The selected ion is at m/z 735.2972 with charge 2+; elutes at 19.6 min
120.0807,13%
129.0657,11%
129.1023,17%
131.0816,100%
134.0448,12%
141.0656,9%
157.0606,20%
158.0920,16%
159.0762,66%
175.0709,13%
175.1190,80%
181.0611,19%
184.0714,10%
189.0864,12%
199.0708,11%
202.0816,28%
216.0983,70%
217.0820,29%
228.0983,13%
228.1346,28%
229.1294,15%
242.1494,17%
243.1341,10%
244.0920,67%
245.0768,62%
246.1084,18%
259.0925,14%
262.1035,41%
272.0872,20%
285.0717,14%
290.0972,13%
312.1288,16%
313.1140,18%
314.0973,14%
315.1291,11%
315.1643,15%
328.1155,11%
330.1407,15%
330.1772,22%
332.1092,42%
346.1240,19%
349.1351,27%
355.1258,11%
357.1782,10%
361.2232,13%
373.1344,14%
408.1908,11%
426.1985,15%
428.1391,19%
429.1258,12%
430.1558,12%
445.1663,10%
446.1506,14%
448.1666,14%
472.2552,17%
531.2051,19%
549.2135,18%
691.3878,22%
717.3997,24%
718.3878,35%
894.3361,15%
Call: SASSDTSEELNSQD, probability 99%
PTMs: none
Elemental formula: C55H88N16O31
Monoisotopic mass: 1468.5801 Da
Bonds covered: 8 of 13
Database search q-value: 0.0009
Protein's organism: Mus musculus
Measured neutral mass: 1468.580 Da
Stretches of unproven order: S1-A2, S4-D5, S7-E9, L10-N11
Matched peaks:
120.0807,13% "none"
129.0657,11% "none"
129.1023,17% "none"
131.0816,100% "a2"
134.0448,12% "y1"
141.0656,9% "b2-H2O"
157.0606,20% "internal-SS-H2O"
158.0920,16% "none"
159.0762,66% "b2"
175.0709,13% "internal-SS"
175.1190,80% "none"
181.0611,19% "none"
184.0714,10% "internal-NS-H2O"
189.0864,12% "internal-TS"
199.0708,11% "internal-DT-H2O"
202.0816,28% "internal-NS"
216.0983,70% "internal-SQ"
217.0820,29% "internal-DT"
228.0983,13% "b3-H2O"
228.1346,28% "internal-LN"
229.1294,15% "none"
242.1494,17% "none"
243.1341,10% "internal-EL"
244.0920,67% "y2-H2O"
245.0768,62% "y2-NH3"
246.1084,18% "b3"
259.0925,14% "internal-EE"
262.1035,41% "y2"
272.0872,20% "internal-SSD-H2O"
285.0717,14% "none"
290.0972,13% "internal-SSD"
312.1288,16% "internal-NSQ-H2O"
313.1140,18% "none"
314.0973,14% "none"
315.1291,11% "b4-H2O"
315.1643,15% "internal-LNS"
328.1155,11% "internal-SEE-H2O"
330.1407,15% "internal-NSQ"
330.1772,22% "none"
332.1092,42% "y3-NH3"
346.1240,19% "internal-SEE"
349.1351,27% "y3"
355.1258,11% "none"
357.1782,10% "internal-ELN"
361.2232,13% "none"
373.1344,14% "none"
408.1908,11% "none"
426.1985,15% "none"
428.1391,19% "none"
429.1258,12% "none"
430.1558,12% "b5-H2O"
445.1663,10% "y4-H2O"
446.1506,14% "y4-NH3"
448.1666,14% "b5"
472.2552,17% "none"
531.2051,19% "b6-H2O"
549.2135,18% "b6"
691.3878,22% "none"
717.3997,24% "none"
718.3878,35% "none"
894.3361,15% "b9"

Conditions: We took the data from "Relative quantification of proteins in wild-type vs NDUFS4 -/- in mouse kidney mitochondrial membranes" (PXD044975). Species of origin: Mus musculus. The study examines how loss of complex I subunit NDUFS4, in a mouse model of Leigh syndrome, affects complex I structure, assembly and function. This dataset gives label-free relative quantification of proteins in kidney mitochondrial membranes from wild-type and ndufs4 knockout littermates, with repeated injections of one sample per genotype. Conditions of this sample: material: kidney mitochondrial membranes; genotype: wild type; health: healthy; time: age 4-5 weeks. Digestion of the proteins employed trypsin. The fragmentation method was HCD, and the measurements were made on Q Exactive HF.